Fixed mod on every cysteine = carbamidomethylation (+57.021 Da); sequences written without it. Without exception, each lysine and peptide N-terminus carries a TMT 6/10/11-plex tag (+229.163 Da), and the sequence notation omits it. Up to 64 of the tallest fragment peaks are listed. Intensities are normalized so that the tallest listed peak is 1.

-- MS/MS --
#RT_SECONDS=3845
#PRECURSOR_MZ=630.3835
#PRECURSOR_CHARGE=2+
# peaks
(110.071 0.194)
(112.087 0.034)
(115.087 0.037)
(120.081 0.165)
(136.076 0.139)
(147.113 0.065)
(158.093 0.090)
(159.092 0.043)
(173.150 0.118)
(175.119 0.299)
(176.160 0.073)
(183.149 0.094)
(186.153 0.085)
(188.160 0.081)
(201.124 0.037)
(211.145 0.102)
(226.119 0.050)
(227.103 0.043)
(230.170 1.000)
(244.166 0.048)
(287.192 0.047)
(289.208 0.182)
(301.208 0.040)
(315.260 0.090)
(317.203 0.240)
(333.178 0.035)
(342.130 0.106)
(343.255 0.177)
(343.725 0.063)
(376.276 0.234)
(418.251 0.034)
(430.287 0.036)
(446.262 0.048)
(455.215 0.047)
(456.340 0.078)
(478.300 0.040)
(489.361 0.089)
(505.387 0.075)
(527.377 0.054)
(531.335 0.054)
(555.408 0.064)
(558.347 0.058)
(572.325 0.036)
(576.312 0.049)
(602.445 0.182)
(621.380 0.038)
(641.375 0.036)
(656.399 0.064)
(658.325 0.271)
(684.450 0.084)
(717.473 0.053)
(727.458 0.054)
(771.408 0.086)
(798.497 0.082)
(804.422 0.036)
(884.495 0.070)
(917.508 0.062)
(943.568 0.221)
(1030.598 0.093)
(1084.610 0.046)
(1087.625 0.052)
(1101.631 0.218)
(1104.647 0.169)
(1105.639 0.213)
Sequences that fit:
- SPEDLLK | confident
PTMs: only the fixed ones | Formula: C51[13C]8H100N10[15N]2O17 | Precursor error: -1.1 ppm | Share of listed intensity explained: 41% | Backbone bonds with an ion: 5 of 6 | Source protein: LDLR chaperone boca (boca, Q8T9B6) | Position in protein: 80-86 | Species: Drosophila melanogaster | Precursor neutral mass: 1258.752 Da
Marked peaks:
  230.170 intact tag
  289.208 a1
  317.203 b1
  342.130 PED internal
  376.276 y1
  455.215 PEDL internal
  489.361 y2
  602.445 y3
  621.380 prec-18(2+)
  658.325 b4
  717.473 y4
  771.408 b5
  884.495 b6
  943.568 y6

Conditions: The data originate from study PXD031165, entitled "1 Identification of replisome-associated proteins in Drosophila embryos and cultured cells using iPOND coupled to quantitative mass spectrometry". The sample was obtained from Drosophila melanogaster. Conditions of this sample: extract: iPOND streptavidin pull-down of EdU-labelled nascent chromatin; multiplexed conditions: EdU pulse and thymidine chase replicates. Proteolysis: trypsin. Method used for fragmentation: HCD.